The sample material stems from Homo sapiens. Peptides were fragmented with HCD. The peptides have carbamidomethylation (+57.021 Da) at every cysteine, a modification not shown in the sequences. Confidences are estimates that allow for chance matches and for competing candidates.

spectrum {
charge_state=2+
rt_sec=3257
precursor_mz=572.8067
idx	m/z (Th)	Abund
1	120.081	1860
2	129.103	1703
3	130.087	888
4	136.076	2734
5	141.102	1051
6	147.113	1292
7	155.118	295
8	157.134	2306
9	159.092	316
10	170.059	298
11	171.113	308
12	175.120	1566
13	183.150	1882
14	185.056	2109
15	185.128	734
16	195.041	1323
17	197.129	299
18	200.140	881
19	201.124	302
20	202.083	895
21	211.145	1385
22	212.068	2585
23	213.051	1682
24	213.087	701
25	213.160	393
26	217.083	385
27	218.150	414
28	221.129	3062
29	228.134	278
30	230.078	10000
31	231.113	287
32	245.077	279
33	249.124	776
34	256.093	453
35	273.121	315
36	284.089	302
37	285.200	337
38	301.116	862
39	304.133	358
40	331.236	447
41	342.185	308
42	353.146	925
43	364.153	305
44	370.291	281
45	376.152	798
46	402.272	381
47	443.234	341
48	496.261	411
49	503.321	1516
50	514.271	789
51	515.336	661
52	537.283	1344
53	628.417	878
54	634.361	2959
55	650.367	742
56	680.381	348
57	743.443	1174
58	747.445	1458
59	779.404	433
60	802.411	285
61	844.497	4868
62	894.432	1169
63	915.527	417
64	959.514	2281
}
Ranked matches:
1. DNAPLMTALAK (99%)
Modified residues: none; Calculated monoisotopic mass: 1143.5958 Da; Error: +2.7 ppm; Bonds covered: 9 of 10; Source protein: Signal recognition particle receptor subunit alpha (SRPRA, P08240); Residues: 527-537; Species: Homo sapiens; Order not fixed by the main ion series: D1-N2
Annotation: 129.103 y1-H2O, 130.087 y1-NH3, 147.113 y1, 157.134 internal AL-CO, 183.150 internal PL-CO, 185.128 internal AL, 200.140 y2-H2O, 201.124 y2-NH3, 202.083 a2, 211.145 internal PL, 212.068 b2-H2O, 213.051 b2-NH3, 218.150 y2, 230.078 b2, 273.121 a3, 284.089 b3-NH3, 301.116 b3, 304.133 internal MTA, 331.236 y3, 342.185 internal PLM, 402.272 y4, 443.234 internal PLMT, 503.321 y5, 514.271 internal PLMTA, 634.361 y6, 747.445 y7, 844.497 y8, 915.527 y9